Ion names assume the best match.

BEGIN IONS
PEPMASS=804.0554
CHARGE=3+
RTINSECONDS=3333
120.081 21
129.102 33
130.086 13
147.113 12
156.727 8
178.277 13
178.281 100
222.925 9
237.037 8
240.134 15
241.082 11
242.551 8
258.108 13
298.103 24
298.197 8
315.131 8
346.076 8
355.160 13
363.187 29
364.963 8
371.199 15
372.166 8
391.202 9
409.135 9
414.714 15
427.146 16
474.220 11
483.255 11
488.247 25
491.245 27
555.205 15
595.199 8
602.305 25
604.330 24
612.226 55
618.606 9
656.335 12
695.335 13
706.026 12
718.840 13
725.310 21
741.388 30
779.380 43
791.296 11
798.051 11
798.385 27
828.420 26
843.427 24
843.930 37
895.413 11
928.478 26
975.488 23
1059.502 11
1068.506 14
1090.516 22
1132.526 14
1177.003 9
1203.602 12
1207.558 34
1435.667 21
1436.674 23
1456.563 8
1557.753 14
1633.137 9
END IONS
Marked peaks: 120.08 = imm. F; 129.10 = y1-H2O; 130.09 = y1-NH3; 147.11 = y1; 240.13 = internal PAA; 258.11 = internal EQ; 298.10 = b3; 315.13 = internal EQG; 355.16 = internal PAAD; 363.19 = y3; 371.20 = y6^2; 372.17 = internal FSH; 409.14 = b4-H2O; 414.71 = y7^2; 427.15 = b4; 474.22 = y4-NH3; 488.25 = y8^2; 491.25 = y4; 555.21 = b5; 595.20 = b6-NH3; 602.31 = y10^2; 604.33 = y5; 612.23 = b6; 695.34 = y12^2; 725.31 = b7; 741.39 = y6; 779.38 = y14^2; 798.05 = p-H2O^3; 798.39 = p-NH3^3; 828.42 = y7; 843.43 = y15^2; 843.93 = y15^2 isotope; 928.48 = y17^2; 975.49 = y8; 1090.52 = y9; 1132.53 = b21^2; 1203.60 = y10; 1207.56 = b12; 1435.67 = b14; 1436.67 = b14 isotope; 1557.75 = y14
Shortlist:
  (pyro)-QGEEQGLKPAADLDFSHIQSEK (prob. 99%)
Modifications: cyclisation to pyroglutamate on the N-terminus
Chemical formula: C104H160N28O38
Mass error: -0.2 ppm
Cleavages seen: 16 of 21
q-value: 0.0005
Source protein: Arginine--tRNA ligase (argS, P46906)
Protein's organism: Bacillus subtilis
Stretches of unproven order: Q1-E3, P9-A10, A11-D12, S20-E21

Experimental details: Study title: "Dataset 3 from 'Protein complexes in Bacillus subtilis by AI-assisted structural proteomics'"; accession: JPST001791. Species sampled: Bacillus subtilis subsp. subtilis str. 168. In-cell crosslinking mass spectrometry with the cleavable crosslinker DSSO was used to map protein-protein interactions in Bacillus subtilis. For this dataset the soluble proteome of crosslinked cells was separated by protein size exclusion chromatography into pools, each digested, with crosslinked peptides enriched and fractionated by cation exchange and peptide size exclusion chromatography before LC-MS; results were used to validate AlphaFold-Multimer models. Sample conditions: strain: 168; material: cells, soluble proteome; treatment: in-cell crosslinking with DSSO; extract: crosslinked peptides enriched by cation exchange and size exclusion chromatography. Cleaved with trypsin. Instrument: Orbitrap Fusion Lumos.